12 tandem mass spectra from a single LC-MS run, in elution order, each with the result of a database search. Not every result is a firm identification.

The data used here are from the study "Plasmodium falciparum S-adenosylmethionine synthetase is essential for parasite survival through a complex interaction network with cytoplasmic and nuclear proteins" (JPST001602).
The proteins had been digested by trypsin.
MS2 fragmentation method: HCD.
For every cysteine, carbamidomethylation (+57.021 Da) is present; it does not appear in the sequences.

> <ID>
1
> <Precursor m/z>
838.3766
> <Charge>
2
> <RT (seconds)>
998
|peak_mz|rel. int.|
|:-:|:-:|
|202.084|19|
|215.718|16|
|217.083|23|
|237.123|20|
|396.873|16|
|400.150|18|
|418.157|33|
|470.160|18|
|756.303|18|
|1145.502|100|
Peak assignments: 202.08 is int. SN, 217.08 is b2, 400.15 is b4-H2O, 418.16 is b4, 1145.50 is y10
Top hit: TDSNIPDSNENVENK
Match confidence: 60%
Runners-up: another sequence or form (confidence 40%)

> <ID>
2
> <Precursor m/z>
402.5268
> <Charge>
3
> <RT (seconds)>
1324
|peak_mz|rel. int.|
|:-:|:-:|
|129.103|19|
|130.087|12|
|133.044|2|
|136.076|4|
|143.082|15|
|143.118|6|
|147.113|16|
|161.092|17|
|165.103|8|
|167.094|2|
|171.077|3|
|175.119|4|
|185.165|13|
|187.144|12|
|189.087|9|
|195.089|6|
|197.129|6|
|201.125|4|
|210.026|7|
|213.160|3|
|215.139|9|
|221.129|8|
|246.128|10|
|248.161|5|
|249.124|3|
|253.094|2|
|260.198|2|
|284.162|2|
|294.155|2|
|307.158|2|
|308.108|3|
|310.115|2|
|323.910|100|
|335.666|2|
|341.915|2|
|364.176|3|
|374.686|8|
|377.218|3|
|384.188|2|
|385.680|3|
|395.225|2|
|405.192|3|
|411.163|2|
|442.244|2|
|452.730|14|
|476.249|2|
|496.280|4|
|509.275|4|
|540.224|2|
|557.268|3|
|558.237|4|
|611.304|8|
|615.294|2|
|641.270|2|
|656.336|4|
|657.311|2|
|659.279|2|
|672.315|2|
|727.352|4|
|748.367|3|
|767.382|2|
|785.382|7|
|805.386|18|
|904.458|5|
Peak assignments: 129.10 is y1-H2O, 130.09 is y1-NH3, 133.04 is immonium C(cam), 147.11 is y1, 308.11 is b2, 384.19 is y7-H2O 2+, 442.24 is y4, 557.27 is y5, 656.34 is y6, 767.38 is y7-H2O, 785.38 is y7
Top hit: FCIEVDHASK
Match confidence: 90%
Runners-up: n/a
Modified residues: only the fixed ones | Calculated mass: 1204.5547 Da | Mass error: +3.2 ppm | Bond coverage: 6 of 9 | Order not shown by the fragments: F1-C2, H7-S9
Probable co-eluting peptide: STLVGHDTFTK [z=3] - 189.09 is b2, 248.16 is y2, 496.28 is y4, 611.30 is y5, 748.37 is y6, 805.39 is y7, 904.46 is y8

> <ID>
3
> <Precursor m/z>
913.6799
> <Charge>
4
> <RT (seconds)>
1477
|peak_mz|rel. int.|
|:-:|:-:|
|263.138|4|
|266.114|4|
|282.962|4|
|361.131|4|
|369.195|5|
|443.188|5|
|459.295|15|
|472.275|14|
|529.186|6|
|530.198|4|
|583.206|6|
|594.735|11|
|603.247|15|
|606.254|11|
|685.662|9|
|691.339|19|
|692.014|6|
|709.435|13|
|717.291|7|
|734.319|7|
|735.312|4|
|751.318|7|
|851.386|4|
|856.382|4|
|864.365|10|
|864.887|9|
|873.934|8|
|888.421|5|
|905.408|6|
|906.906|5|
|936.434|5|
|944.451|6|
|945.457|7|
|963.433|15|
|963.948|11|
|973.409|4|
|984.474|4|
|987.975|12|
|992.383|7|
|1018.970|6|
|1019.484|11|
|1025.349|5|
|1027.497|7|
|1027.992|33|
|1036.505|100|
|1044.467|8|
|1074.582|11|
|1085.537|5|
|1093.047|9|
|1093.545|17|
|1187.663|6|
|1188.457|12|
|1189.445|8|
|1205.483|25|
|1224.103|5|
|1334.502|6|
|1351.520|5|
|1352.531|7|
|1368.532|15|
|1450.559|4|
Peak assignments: 263.14 is int. YV, 443.19 is b4, 459.30 is y4, 529.19 is int. PSNDD, 606.25 is b5, 691.34 is y18 3+, 709.44 is y6, 717.29 is b6-NH3, 734.32 is b6, 944.45 is y16 2+, 987.98 is y17 2+, 1027.50 is y18-H2O 2+, 1027.99 is y18-NH3 2+, 1036.51 is y18 2+, 1074.58 is y9, 1093.05 is y19 2+, 1093.55 is y19 2+ iso1, 1187.66 is y10, 1188.46 is b10-NH3, 1205.48 is b10, 1224.10 is y21 2+, 1351.52 is b11-NH3, 1352.53 is b11-NH3 iso1, 1368.53 is b11, 1450.56 is b12-NH3
Top hit: NVDNYQNNNEYVIPSNDDNNQINNHHINVVK
Match confidence: 90%
Runners-up: n/a
Modified residues: none | Calculated mass: 3650.6734 Da | Mass error: +4.7 ppm | Bond coverage: 13 of 30 | Order not shown by the fragments: N1-N4, N7-E10, N16-Q21, N23-H25, H26-I27, N28-K31

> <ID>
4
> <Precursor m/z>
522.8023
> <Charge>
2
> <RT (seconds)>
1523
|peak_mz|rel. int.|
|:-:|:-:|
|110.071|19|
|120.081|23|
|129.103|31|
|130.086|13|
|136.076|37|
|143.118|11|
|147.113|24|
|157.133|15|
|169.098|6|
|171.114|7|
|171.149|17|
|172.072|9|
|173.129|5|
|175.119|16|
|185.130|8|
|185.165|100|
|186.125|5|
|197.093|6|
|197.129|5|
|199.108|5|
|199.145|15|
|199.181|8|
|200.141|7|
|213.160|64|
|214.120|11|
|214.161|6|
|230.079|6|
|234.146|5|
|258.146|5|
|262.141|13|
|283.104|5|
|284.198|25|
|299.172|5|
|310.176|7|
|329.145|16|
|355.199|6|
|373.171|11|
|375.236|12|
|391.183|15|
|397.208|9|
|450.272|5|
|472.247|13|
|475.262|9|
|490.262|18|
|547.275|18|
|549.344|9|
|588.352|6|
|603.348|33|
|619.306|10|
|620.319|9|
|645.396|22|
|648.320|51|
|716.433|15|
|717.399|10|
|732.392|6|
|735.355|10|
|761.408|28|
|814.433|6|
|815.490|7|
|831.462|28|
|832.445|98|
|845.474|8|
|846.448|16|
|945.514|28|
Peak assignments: 129.10 is y1-H2O, 130.09 is y1-NH3, 147.11 is y1, 157.13 is int. LA-CO, 185.13 is int. LA, 185.17 is a2, 213.16 is b2, 258.15 is int. TGV, 262.14 is y2, 284.20 is b3, 373.17 is y3-H2O, 391.18 is y3, 472.25 is y4-H2O, 547.28 is y5, 648.32 is y6, 761.41 is y7, 814.43 is y8-H2O, 832.45 is y8
Top hit: VLAITGVEDK
Match confidence: 99%
Runners-up: n/a
Modified residues: none | Calculated mass: 1043.5863 Da | Mass error: +3.6 ppm | Bond coverage: 7 of 9 | Order not shown by the fragments: V1-L2, G6-V7
Probable co-eluting peptide: VNDIIDVTR [z=2] - 175.12 is y1, 214.12 is b2, 329.15 is b3, 375.24 is y3, 490.26 is y4, 603.35 is y5, 716.43 is y6, 831.46 is y7

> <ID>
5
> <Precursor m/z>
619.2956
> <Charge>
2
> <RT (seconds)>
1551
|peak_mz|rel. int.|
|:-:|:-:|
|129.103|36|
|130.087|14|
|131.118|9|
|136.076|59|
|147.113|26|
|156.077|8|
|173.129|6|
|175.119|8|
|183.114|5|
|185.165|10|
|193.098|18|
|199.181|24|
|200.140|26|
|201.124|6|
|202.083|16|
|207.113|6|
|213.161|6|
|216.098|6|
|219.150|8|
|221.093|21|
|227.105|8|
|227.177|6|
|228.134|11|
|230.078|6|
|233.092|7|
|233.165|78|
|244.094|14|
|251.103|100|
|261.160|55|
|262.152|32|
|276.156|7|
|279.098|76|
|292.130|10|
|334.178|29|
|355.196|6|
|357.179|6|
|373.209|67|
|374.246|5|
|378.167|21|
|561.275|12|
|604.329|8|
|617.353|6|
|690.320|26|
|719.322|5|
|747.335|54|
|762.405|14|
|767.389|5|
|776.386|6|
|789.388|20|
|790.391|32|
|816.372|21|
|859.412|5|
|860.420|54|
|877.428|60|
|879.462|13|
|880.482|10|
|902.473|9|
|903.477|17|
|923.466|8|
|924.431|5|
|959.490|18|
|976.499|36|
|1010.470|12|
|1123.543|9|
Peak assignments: 129.10 is y1-H2O, 130.09 is y1-NH3, 136.08 is immonium Y, 147.11 is y1, 185.17 is int. VL-CO, 213.16 is int. VL, 227.11 is int. PE, 244.09 is int. GEG, 251.10 is a2, 276.16 is y2, 279.10 is b2, 355.20 is y3-H2O, 357.18 is int. LGEG, 373.21 is y3, 378.17 is b3, 561.28 is y5, 690.32 is y6, 747.34 is y7, 860.42 is y8, 959.49 is y9
Top hit: DYVLGEGMPEK
Match confidence: 99%
Runners-up: n/a
Modified residues: none | Calculated mass: 1236.5696 Da | Mass error: +5.7 ppm | Bond coverage: 8 of 10 | Order not shown by the fragments: D1-Y2, G7-M8

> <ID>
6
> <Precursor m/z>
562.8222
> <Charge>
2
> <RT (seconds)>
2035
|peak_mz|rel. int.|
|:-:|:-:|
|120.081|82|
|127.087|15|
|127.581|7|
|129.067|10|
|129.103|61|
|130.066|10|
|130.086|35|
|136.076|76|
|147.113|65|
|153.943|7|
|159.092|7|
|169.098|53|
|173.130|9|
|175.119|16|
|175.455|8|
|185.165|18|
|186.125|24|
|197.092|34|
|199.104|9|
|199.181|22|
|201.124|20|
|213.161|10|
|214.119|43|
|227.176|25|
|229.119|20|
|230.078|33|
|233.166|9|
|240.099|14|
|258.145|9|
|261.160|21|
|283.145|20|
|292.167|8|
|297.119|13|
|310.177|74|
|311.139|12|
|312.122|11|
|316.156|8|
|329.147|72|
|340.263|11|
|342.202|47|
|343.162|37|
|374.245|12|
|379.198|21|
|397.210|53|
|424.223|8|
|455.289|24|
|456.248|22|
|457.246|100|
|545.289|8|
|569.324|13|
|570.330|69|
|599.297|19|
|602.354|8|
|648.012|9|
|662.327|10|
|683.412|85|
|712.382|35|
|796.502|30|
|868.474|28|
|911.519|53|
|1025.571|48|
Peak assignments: 120.08 is immonium F, 129.10 is y1-H2O, 130.09 is y1-NH3, 136.08 is immonium Y, 147.11 is y1, 186.13 is a2, 197.09 is b2-NH3, 199.18 is int. II-CO, 201.12 is int. DI-CO, 214.12 is b2, 227.18 is int. II, 229.12 is int. DI, 230.08 is int. ND, 233.17 is int. IF-CO, 261.16 is int. IF, 292.17 is y2-H2O, 310.18 is y2, 311.14 is b3-H2O, 312.12 is b3-NH3, 329.15 is b3, 340.26 is int. III, 342.20 is int. DII, 343.16 is int. NDI, 374.25 is int. IIF, 424.22 is b4-H2O, 455.29 is int. DIII, 456.25 is int. NDII, 457.25 is y3, 570.33 is y4, 683.41 is y5, 796.50 is y6, 911.52 is y7, 1025.57 is y8
Top hit: VNDIIIFYK
Match confidence: 99%
Runners-up: n/a
Modified residues: none | Calculated mass: 1123.6277 Da | Mass error: +1.9 ppm | Bond coverage: 8 of 8 | Order not shown by the fragments: none

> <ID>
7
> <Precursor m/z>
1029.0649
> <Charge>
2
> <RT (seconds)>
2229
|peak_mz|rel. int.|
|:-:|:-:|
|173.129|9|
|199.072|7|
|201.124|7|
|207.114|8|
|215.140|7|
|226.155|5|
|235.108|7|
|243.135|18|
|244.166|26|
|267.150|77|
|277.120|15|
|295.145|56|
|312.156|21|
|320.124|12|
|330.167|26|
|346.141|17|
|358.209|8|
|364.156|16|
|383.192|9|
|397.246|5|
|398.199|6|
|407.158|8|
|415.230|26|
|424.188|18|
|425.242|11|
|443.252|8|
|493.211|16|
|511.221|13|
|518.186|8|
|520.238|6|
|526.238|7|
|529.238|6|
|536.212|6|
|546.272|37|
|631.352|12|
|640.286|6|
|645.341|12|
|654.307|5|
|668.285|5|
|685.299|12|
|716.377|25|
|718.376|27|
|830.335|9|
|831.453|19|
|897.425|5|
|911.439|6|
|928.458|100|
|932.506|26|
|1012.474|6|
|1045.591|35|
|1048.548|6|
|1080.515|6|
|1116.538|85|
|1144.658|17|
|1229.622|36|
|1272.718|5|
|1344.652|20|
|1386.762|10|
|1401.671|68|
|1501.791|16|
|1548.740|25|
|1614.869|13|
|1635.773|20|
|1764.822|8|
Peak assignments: 215.14 is a2, 243.14 is b2, 312.16 is b3-H2O, 330.17 is b3, 425.24 is b4-H2O, 443.25 is b4, 718.38 is y7, 831.45 is y8, 932.51 is y9, 1045.59 is y10, 1144.66 is y11, 1272.72 is y12, 1386.76 is y13, 1501.79 is y14, 1614.87 is y15
Top hit: IESILDNQVLTLSGGELQK
Match confidence: 99%
Runners-up: n/a
Modified residues: none | Calculated mass: 2056.1052 Da | Mass error: +4.9 ppm | Bond coverage: 11 of 18 | Order not shown by the fragments: I1-E2, S13-K19

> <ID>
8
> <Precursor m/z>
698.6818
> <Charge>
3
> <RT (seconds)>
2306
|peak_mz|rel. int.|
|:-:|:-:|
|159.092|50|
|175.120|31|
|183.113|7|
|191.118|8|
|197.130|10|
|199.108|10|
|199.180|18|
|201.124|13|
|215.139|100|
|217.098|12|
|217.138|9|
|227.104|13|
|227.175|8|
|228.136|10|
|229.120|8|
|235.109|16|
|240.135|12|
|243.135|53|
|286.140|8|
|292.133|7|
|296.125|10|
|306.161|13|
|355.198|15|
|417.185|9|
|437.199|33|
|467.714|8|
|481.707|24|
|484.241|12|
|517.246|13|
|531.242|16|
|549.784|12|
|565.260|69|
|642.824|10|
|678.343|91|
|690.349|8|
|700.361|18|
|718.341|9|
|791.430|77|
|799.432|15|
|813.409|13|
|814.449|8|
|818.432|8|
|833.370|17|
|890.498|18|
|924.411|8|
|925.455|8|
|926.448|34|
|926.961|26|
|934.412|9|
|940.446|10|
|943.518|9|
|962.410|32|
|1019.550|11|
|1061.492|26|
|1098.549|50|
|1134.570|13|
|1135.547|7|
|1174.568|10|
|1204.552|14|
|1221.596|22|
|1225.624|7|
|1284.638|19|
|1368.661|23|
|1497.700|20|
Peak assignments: 175.12 is y1, 199.11 is int. EP-CO, 199.18 is int. LL-CO, 201.12 is int. EV-CO, 215.14 is a2, 217.10 is int. FS-H2O, 227.10 is int. EP, 227.18 is int. LL, 229.12 is int. EV, 235.11 is int. FS, 243.14 is b2, 306.16 is y2, 355.20 is int. PEK, 437.20 is y3, 484.24 is int. EPEK, 565.26 is y4, 678.34 is y5, 718.34 is int. PEKEFS, 791.43 is y6, 813.41 is y13 2+, 890.50 is y7, 926.45 is y15 2+, 1019.55 is y8, 1134.57 is y9, 1204.55 is b10, 1221.60 is y10, 1368.66 is y11, 1497.70 is y12
Top hit: LEPEKEFSDEVLLQMMR
Match confidence: 99%
Runners-up: n/a
Modified residues: none | Calculated mass: 2093.0173 Da | Mass error: +3.0 ppm | Bond coverage: 14 of 16 | Order not shown by the fragments: L1-E2, P3-E4

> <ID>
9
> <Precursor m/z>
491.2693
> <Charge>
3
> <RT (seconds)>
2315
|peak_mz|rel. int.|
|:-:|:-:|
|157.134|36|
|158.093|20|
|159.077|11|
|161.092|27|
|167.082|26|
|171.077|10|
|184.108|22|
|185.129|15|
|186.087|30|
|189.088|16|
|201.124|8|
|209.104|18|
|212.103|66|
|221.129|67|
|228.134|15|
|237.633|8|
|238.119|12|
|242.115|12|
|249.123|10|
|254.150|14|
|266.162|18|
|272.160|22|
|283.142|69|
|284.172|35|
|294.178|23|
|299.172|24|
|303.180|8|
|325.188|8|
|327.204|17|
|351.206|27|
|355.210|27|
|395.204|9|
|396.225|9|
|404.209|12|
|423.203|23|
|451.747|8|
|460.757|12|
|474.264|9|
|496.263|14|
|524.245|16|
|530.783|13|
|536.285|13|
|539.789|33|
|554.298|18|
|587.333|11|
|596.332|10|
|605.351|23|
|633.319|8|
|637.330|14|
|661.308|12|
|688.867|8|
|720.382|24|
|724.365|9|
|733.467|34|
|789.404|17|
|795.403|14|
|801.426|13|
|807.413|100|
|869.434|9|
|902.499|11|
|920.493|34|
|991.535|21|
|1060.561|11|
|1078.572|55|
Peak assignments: 161.09 is a2, 171.08 is b2-H2O, 189.09 is b2, 242.12 is b3-H2O, 351.21 is y3, 801.43 is y7
Top hit: TSAINALAHELFGK
Match confidence: 60%
Runners-up: another sequence or form (confidence 40%)

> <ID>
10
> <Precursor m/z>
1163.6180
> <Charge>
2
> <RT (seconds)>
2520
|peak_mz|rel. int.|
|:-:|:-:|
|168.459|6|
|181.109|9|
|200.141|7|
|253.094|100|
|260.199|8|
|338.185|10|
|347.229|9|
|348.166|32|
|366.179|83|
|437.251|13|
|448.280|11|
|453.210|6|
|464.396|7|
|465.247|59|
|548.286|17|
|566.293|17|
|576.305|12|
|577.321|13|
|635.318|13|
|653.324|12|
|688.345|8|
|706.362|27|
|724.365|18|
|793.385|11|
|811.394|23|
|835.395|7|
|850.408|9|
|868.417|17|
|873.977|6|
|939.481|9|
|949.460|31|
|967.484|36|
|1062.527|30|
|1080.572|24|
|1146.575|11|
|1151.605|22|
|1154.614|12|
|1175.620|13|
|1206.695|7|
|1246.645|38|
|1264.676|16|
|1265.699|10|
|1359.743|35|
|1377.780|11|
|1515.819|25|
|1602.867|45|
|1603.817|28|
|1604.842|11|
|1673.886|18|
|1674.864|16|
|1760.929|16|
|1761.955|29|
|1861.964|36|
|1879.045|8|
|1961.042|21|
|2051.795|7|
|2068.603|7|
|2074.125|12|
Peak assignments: 253.09 is b2, 260.20 is y2, 338.19 is a3, 347.23 is y3, 348.17 is b3-H2O, 366.18 is b3, 437.25 is a4, 448.28 is y4, 465.25 is b4, 548.29 is b5-H2O, 566.29 is b5, 576.31 is b12 2+, 577.32 is y5, 635.32 is b6-H2O, 653.32 is b6, 688.35 is y6-H2O, 706.36 is y6, 724.37 is b7, 793.39 is b8-H2O, 811.39 is b8, 835.40 is y7, 850.41 is b9-H2O, 868.42 is b9, 949.46 is y8, 967.48 is b10, 1062.53 is y9, 1080.57 is b11, 1151.61 is b12, 1154.61 is precursor-H2O 2+, 1175.62 is y10, 1246.65 is y11, 1264.68 is b13, 1359.74 is y12, 1377.78 is b14, 1515.82 is y14, 1602.87 is y15, 1603.82 is b16-NH3, 1673.89 is y16, 1760.93 is y17, 1861.96 is y18, 1961.04 is y19, 2074.13 is y20
Top hit: HDIVTSASGVIALLNEEETSLK
Match confidence: 99%
Runners-up: n/a
Modified residues: none | Calculated mass: 2325.2064 Da | Mass error: +6.5 ppm | Bond coverage: 19 of 21 | Order not shown by the fragments: H1-D2, L21-K22

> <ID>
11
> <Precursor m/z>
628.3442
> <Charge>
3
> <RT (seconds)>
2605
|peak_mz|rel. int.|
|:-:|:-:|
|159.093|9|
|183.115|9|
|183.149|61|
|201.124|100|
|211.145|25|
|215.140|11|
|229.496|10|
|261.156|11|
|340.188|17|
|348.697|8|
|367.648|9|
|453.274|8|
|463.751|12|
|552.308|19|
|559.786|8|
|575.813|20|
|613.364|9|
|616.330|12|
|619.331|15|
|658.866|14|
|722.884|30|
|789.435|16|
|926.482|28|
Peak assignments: 183.15 is int. IP-CO, 201.12 is a2, 211.15 is int. IP, 261.16 is y2, 340.19 is int. PIE, 453.27 is int. IPIE, 463.75 is y8 2+, 552.31 is y14 3+, 619.33 is y5, 722.88 is y12 2+, 789.44 is y7, 926.48 is y8
Top hit: DIPIEIYLHAVNIMNK
Match confidence: 90%
Runners-up: n/a
Modified residues: none | Calculated mass: 1882.0023 Da | Mass error: +4.5 ppm | Bond coverage: 6 of 15 | Order not shown by the fragments: D1-I2, P3-I4, E5-L8, A10-V11, N12-M14, N15-K16

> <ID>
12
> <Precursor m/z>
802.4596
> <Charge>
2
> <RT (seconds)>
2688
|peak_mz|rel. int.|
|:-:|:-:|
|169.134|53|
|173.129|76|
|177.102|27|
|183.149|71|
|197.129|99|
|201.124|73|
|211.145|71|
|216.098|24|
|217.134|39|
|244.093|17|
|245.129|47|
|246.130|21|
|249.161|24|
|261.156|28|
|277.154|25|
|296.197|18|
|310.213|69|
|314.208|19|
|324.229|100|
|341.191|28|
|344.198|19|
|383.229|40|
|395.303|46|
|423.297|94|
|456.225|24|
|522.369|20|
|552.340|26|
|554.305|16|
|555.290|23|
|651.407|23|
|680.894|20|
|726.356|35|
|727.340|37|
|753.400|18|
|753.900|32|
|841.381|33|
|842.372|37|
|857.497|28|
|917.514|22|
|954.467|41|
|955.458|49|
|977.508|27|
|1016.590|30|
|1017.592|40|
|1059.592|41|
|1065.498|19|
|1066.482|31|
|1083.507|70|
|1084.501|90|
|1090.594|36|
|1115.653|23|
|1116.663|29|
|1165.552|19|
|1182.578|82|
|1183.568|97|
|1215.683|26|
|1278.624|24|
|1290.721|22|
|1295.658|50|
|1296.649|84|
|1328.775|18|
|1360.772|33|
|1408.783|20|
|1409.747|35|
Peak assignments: 173.13 is a2, 201.12 is b2, 261.16 is y2, 296.20 is b3-H2O, 314.21 is b3, 383.23 is b4-H2O, 977.51 is y8, 1090.59 is y9
Top hit: SIISIINLNDFINK
Match confidence: 90%
Runners-up: n/a
Modified residues: none | Calculated mass: 1602.8981 Da | Mass error: +4.1 ppm | Bond coverage: 5 of 13 | Order not shown by the fragments: S1-I2, S4-I5, N7-I12, N13-K14